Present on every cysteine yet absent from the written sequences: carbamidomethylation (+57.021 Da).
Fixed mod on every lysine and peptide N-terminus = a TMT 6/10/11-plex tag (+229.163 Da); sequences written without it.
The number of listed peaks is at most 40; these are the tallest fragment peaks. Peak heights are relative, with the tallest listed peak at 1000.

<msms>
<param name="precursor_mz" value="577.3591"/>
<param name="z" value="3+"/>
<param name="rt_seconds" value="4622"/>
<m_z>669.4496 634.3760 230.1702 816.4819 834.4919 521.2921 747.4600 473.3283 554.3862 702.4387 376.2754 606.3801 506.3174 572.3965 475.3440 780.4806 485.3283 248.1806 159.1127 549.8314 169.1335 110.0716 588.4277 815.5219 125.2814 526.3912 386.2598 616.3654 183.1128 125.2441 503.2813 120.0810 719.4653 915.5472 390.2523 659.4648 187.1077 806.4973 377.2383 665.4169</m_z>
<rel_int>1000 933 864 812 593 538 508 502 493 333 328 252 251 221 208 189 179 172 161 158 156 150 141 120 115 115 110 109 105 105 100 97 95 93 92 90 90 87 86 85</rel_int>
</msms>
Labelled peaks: 473.3283 (y2) | 572.3965 (y3) | 669.4496 (y4) | 377.2383 (b1) | 521.2921 (b3) | 634.3760 (b4) | 747.4600 (b5) | 834.4919 (b6) | 554.3862 (y3-H2O) | 780.4806 (y5-NH3) | 503.2813 (b3-H2O) | 616.3654 (b4-H2O) | 816.4819 (b6-H2O) | 915.5472 (b7-H2O) | 606.3801 (a4) | 719.4653 (a5) | 806.4973 (a6) | 159.1127 (int(SV-CO)) | 187.1077 (int(SV)) | 120.0810 (immonium F) | 230.1702 (cleaved tag)
Plausible peptides:
1. FGSLLSVQPVKP	almost certain
Modified residues: only the fixed ones
Monoisotopic mass: 1729.0544 Da
Cleavages seen: 8 of 11
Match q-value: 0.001
Order not shown by the fragments: G2-S3, V7-Q8, K11-P12
Another precursor seems to contribute: LYPVIQQALVK, 3+, precursor 577.37. Ions: 376.2754 (y1) | 475.3440 (y2) | 506.3174 (b2) | 588.4277 (y3) | 659.4648 (y4) | 702.4387 (b4) | 815.5219 (b5)

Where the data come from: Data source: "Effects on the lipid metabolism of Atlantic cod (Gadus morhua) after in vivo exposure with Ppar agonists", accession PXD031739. The analysed material came from Gadus morhua. Recorded for this sample: material: liver. The proteins were cleaved with trypsin. Which instrument and fragmentation? Q Exactive and HCD.